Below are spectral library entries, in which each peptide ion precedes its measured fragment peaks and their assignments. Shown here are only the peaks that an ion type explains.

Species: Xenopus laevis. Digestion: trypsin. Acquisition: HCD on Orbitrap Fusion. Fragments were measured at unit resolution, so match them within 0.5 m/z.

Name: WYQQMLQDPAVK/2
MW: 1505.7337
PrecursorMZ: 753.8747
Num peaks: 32
129.1 41 y1-H2O
136.1 13 immonium Y
147.0 25 y1
246.1 16 y2
322.1 48 a2
350.2 14 b2
414.3 100 y4
415.3 22 y4 13C
461.2 8 b3-NH3
478.2 12 b3
529.2 18 y5
570.4 11 y10-H2O^2+
589.2 7 b4-NH3
606.2 8 b4
657.4 15 y6
658.4 8 y6 13C
737.3 11 b5
770.4 28 y7
901.5 38 y8
902.5 15 y8 13C
1011.6 5 y9-H2O
1012.5 19 y9-NH3
1029.5 22 y9
1030.6 15 y9 13C
1076.4 7 b8-NH3
1139.6 5 y10-H2O
1140.6 14 y10-NH3
1141.5 11 y10-NH3 13C
1157.6 15 y10
1243.6 4 b10-H2O
1320.7 10 y11
1321.6 6 y11 13C
Assignment confidence: 99%

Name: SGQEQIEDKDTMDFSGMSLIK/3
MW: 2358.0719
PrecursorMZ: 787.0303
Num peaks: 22
129.1 100 y1-H2O
147.2 35 y1
260.2 29 y2
273.1 26 b3
373.1 26 y3
402.2 39 b4
460.2 28 y4
565.2 21 y10^2+
616.4 25 b11^2+
643.2 25 b6
648.3 32 y6
735.5 46 y7
736.5 50 y13^2+
882.4 58 y8
883.4 34 y8 13C
997.5 71 y9
998.5 50 y9 13C
1128.5 27 y10
1231.7 14 b11
1693.8 3 b15-H2O
1716.8 3 y15
1812.9 3 y16-NH3
Assignment confidence: 99%